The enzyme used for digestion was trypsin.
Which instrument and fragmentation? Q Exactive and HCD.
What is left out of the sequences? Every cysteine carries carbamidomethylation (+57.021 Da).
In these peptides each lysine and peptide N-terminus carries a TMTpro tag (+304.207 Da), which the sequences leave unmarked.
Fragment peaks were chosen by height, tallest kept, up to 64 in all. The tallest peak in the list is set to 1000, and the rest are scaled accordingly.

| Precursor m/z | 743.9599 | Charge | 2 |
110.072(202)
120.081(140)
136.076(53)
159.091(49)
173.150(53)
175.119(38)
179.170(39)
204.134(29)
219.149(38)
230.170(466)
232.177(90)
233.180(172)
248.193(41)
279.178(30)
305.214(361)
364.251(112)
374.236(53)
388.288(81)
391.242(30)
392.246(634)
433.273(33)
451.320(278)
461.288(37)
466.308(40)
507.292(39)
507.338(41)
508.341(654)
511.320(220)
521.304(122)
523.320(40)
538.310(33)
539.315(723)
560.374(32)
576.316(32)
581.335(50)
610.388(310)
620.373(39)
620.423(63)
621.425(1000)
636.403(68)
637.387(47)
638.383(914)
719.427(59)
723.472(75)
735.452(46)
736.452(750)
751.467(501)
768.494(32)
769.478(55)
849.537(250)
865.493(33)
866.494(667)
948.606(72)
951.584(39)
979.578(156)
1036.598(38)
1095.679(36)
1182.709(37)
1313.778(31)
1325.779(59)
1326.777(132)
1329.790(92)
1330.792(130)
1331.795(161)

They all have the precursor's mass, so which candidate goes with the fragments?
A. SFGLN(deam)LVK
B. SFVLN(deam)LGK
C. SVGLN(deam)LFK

Answer: B (SFVLN(deam)LGK).

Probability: 99%
Marked peaks: 621.425: y3; 638.383: b3; 736.452: y4; 539.315: b2; 866.494: b5; 508.341: y2; 392.246: b1; 751.467: b4; 305.214: tag ion; 610.388: a3; 451.320: y1; 849.537: y5; 511.320: a2; 979.578: b6; 120.081: imm. F; 521.304: b2-H2O; 364.251: a1; 723.472: a4; 948.606: y6; 719.427: y4-NH3; 735.452: precursor-NH3²⁺; 620.373: b3-H2O; 951.584: a6; 1036.598: b7; 1095.679: y7